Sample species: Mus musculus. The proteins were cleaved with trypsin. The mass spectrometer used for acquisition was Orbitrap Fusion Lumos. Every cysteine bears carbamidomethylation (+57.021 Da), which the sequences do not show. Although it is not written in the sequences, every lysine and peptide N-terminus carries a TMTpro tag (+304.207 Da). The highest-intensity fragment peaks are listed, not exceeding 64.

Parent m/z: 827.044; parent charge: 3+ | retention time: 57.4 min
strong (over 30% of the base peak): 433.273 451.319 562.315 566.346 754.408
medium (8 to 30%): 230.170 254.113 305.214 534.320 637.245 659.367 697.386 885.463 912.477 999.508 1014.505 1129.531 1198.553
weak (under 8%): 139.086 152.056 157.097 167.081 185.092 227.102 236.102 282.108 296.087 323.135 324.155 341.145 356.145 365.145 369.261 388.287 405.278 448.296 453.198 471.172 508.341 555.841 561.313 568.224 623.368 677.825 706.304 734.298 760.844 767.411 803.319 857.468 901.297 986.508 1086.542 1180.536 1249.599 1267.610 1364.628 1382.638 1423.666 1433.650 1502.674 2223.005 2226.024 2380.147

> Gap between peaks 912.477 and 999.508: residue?
The gap comes to 87.031. The residue that fits is serine (S), residue mass 87.032.

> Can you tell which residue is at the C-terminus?
K, that is, lysine.

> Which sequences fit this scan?
QEPPEEDS[Phospho]PSSSAGMDK
ID confidence: firm, 99%

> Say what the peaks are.
y1 +K at 451.32; y2 +D at 566.35; y3 +M at 697.39; y4 +G at 754.41; y6 +SA at 912.48; y7 +S at 999.51; y8 +S at 1086.54; b1 +Q at 433.27; b2 +E at 562.32; b3 +P at 659.37; b5 +PE at 885.46; b6 +E at 1014.51; b7 +D at 1129.53; b8-H3PO4 at 1198.55; b10-H3PO4 at 1382.64; a1 at 405.28; a2 at 534.32; a5 at 857.47; a6 at 986.51; int PS-CO at 157.10; int PS-H2O at 167.08; int PS at 185.09; int EP at 227.10; int EPP at 324.16; int PEE at 356.15; int EPPE at 453.20; int PEED at 471.17; int PPEED at 568.22; whole tag at 305.21